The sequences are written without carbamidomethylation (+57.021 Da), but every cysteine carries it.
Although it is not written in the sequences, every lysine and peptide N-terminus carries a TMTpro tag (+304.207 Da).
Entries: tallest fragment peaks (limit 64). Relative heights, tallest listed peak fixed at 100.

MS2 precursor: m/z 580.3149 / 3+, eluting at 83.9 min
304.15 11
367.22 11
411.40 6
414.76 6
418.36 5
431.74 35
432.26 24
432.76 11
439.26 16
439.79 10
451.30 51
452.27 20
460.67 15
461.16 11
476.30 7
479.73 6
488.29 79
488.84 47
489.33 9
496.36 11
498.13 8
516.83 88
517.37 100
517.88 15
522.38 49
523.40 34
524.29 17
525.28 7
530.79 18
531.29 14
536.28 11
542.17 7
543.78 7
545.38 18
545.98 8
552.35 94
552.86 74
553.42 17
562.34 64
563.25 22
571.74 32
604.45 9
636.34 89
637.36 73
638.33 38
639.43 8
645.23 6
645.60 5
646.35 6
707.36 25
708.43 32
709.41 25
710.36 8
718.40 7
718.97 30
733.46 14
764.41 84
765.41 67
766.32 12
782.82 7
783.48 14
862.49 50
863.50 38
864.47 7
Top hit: SVLEELGAGQFER
Match probability: 99%
Mods: only the fixed ones
Formula: C70[13C]7H124N18[15N]2O25
Calculated mass: 1737.9222 Da
Mass error: +0.4 ppm
Explained intensity: 36%
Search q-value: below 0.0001
Protein: Adenylyl cyclase class-3 (KY5_3165c, A0A291Q9N2)
Residues: 651-663
Organism: Streptomyces formicae
Precursor neutral mass: 1737.923 Da
Residues whose order the peaks leave open: S1-L3, G9-Q10, E12-R13
Assignments: 304.15 y2; 439.26 y8(2+); 451.30 y3; 452.27 y3 isotope; 488.29 b6(2+); 516.83 b7(2+); 552.35 b8(2+); 604.45 b3; 636.34 y5; 707.36 y6; 718.40 b11(2+); 733.46 b4; 764.41 y7; 862.49 b5

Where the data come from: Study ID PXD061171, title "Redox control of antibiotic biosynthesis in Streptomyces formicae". Taxonomy: Streptomyces formicae. The sample: material: whole-cell biomass; medium: SFM agar; time: 5 days growth. Cleavage enzyme: trypsin. How were the spectra acquired? On Orbitrap Eclipse, using CID. Low-resolution MS/MS; allow 0.5 m/z on fragment masses.